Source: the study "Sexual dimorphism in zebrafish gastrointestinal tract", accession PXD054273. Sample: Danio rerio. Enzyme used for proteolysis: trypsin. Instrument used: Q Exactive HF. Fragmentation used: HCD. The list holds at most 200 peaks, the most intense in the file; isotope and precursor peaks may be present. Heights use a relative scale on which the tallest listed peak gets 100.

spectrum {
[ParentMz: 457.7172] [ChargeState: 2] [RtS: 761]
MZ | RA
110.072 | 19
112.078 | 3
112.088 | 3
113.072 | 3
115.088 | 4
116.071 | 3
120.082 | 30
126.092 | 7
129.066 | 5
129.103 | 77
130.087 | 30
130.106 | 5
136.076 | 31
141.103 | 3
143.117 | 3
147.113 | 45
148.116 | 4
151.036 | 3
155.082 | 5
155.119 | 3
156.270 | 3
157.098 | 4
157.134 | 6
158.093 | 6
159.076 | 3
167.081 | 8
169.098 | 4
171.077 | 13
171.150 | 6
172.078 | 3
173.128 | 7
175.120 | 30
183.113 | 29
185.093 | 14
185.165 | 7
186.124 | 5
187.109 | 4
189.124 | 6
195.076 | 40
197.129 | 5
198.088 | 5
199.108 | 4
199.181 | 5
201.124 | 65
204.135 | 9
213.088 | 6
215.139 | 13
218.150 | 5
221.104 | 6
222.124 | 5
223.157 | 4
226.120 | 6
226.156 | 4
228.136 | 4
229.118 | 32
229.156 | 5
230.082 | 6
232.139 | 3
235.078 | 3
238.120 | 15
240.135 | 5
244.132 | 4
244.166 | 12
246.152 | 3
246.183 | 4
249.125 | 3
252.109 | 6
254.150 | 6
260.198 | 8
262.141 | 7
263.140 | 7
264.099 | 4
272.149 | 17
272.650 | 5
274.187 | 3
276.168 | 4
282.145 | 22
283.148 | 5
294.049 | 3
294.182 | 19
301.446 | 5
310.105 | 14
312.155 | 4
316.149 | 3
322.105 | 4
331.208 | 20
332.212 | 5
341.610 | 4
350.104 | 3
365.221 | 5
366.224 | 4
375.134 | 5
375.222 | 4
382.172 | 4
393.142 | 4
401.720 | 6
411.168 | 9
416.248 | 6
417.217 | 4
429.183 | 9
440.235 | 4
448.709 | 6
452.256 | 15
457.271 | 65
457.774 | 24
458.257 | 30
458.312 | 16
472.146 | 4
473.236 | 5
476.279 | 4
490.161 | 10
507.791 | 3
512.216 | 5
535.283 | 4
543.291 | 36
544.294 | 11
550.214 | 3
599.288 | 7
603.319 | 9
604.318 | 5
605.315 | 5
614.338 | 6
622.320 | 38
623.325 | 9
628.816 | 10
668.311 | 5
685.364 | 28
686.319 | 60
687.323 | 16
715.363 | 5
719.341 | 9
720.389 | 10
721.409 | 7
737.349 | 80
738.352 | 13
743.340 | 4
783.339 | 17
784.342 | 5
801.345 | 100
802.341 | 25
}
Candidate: IDSM(+15.99)SAFK (99%)
Modified residues: oxidation on M4
Mass error: -1.8 ppm
Intensity explained: 43%
Cleavages seen: 7 of 7
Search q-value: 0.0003
Protein: Collagen alpha-2(VI) chain (col6a2, A0A8M9PVL2)
Species: Danio rerio
Observed mass: 913.420 Da
Ion assignments:
y7	801.345
y7-CH4SO	737.349
y1-H2O	129.103
a2	201.124
y6	686.319
y1	147.113
y6-CH4SO	622.320
b2	229.118
y1-NH3	130.087
imm. F	120.082
y7 13C	802.341
y2	294.182
y7-H2O	783.339
y6 13C	687.323
y4	452.256
y7-CH4SO 13C	738.352
y6-CH4SO 13C	623.325
y5	599.288
precursor-H2O²⁺	448.709
y7-H2O 13C	784.342
y1-H2O 13C	130.106
y3	365.221
y6-H2O	668.311
internal SM(+15.99)S	322.105
y1 13C	148.116
internal SM(+15.99)SA	393.142
internal DSM(+15.99)	350.104
b5	550.214
b3	316.149